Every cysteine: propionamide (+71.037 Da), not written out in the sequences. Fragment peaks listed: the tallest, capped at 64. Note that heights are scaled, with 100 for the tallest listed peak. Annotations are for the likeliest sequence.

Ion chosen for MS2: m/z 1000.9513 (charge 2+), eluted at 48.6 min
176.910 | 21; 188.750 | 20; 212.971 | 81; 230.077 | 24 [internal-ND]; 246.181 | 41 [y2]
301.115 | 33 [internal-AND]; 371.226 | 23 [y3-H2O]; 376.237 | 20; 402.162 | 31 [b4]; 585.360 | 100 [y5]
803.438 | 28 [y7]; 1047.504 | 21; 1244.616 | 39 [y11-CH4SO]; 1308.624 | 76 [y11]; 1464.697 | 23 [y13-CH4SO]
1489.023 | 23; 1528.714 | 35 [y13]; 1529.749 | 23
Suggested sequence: TANDAGYFDNEM(ox)APVE(me)VK (confidence 0.40)

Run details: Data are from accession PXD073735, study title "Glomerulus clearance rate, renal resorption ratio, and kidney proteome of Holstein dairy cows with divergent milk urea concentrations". The sample analysed here came from Bos taurus. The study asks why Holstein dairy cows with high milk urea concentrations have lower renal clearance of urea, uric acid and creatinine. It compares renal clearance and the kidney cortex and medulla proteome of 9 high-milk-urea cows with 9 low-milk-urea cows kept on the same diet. Conditions of this sample: strain: German Holstein; material: kidney cortex and medulla; medium: total mixed ration, 15% crude protein. For digestion, trypsin was used. Spectrometer: Q Exactive HF.